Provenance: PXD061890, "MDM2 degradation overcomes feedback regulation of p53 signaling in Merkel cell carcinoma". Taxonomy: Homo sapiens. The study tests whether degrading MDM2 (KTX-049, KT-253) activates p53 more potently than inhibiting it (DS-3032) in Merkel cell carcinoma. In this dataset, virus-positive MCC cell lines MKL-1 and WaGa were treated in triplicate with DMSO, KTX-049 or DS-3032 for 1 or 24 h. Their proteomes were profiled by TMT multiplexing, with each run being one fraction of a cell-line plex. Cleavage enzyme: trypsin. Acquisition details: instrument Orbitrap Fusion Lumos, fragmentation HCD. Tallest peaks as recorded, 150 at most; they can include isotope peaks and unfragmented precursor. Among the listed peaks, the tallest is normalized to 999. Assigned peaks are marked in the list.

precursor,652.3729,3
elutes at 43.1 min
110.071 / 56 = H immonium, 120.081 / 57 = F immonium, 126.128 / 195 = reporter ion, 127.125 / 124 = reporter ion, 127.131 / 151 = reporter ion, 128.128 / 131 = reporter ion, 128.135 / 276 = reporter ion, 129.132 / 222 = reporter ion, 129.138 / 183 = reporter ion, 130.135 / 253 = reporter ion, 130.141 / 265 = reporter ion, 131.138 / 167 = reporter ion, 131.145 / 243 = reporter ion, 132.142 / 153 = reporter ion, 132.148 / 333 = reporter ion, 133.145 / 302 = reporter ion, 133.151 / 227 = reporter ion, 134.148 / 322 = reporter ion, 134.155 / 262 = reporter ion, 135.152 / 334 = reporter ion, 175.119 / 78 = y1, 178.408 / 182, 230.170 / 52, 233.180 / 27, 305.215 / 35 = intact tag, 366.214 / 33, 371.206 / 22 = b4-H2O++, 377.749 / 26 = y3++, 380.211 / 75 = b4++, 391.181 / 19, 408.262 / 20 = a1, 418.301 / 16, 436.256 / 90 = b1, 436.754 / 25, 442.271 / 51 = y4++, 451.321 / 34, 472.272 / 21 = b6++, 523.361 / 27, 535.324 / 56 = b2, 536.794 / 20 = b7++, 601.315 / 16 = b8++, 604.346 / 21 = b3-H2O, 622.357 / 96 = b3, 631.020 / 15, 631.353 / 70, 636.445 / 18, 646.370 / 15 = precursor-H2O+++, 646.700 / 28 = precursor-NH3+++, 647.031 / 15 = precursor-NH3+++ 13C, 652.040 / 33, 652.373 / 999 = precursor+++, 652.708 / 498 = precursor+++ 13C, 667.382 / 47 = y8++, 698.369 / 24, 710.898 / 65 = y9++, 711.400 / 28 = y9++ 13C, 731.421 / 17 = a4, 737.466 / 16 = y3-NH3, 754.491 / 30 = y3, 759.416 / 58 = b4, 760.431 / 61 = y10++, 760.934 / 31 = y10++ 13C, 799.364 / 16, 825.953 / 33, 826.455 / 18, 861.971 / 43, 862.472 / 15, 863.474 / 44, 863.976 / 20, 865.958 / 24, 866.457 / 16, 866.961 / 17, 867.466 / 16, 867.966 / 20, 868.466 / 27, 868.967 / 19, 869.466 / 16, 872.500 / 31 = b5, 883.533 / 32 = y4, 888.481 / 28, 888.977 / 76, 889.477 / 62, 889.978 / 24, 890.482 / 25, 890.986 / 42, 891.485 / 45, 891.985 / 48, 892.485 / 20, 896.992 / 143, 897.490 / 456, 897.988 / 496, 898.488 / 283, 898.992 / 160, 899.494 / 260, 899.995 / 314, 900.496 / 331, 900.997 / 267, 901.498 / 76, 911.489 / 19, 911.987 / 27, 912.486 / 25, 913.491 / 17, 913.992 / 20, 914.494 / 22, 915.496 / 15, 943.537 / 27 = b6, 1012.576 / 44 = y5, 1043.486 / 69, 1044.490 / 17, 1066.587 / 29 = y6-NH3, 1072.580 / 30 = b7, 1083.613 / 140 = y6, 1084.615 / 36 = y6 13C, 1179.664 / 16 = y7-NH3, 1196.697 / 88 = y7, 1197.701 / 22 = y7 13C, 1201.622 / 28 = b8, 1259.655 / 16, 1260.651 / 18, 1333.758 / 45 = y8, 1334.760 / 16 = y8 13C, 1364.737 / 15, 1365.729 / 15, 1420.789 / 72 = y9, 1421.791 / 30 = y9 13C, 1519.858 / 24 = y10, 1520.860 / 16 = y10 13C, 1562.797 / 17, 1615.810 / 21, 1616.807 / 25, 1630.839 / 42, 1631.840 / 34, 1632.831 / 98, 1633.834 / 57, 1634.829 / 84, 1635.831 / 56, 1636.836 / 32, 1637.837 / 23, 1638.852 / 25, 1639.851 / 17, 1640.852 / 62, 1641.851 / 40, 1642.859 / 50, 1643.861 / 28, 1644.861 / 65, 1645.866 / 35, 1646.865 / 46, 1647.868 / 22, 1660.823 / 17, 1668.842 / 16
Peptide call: [TMTpro]-MVSHLAEEFK[TMTpro]R (99%)
Modifications: a TMTpro tag on the N-terminus and a TMTpro tag on K10; Chemical formula: C75[13C]14H145N19[15N]4O23S; Precursor mass error: +0.7 ppm; Protein match: Heat shock-related 70 kDa protein 2 (HSPA2, P54652); Residues: 240-250; Neutral mass: 1954.097 Da